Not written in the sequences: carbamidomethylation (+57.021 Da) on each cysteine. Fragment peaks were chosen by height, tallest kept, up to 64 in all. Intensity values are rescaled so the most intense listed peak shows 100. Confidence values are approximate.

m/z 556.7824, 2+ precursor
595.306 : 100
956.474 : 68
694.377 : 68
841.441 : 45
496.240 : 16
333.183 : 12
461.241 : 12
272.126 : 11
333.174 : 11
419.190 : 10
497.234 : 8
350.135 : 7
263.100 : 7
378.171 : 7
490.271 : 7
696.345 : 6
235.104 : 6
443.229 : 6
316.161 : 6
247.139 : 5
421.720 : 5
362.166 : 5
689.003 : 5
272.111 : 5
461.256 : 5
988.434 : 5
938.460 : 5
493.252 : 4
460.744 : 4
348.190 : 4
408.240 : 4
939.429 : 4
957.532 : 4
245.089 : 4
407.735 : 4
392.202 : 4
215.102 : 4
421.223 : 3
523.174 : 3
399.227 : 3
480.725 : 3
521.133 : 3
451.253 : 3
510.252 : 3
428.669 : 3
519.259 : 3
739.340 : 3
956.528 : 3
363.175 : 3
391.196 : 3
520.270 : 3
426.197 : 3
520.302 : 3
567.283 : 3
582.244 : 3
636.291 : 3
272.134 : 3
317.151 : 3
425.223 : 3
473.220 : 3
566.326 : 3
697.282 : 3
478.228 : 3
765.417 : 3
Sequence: GVDFVVYDAK (99%)
Explained intensity: 67% | Cleavages seen: 6 of 9 | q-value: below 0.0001 | Source protein: Methyl-accepting chemotaxis protein (CCNA_00543, A0A0H3C4X3) | Residues: 53-62 | Organism: Caulobacter vibrioides | Precursor neutral mass: 1111.550 Da | Cleavage: one end was not made by the enzyme | Order not fixed by the main ion series: G1-V2, D8-K10
Fragment ions: y3 (333.174); y4 (496.240); y5 (595.306); y6 (694.377); y7 (841.441); y7++ (421.223); y8 (956.474); b3 (272.126); b4 (419.190); y4-H2O (478.228); y8-H2O (938.460); y8-NH3 (939.429); y9-H2O++ (519.259); a4 (391.196); int VD (215.102); int DF-CO (235.104); int DF (263.100); int YDA (350.135); int VDFV (461.241)

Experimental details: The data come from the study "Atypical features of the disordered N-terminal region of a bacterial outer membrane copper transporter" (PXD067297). The material is from Caulobacter vibrioides NA1000. Experimental condition: strain: NA1000; medium: PYE. The protease here was trypsin. MS/MS acquired on timsTOF Pro.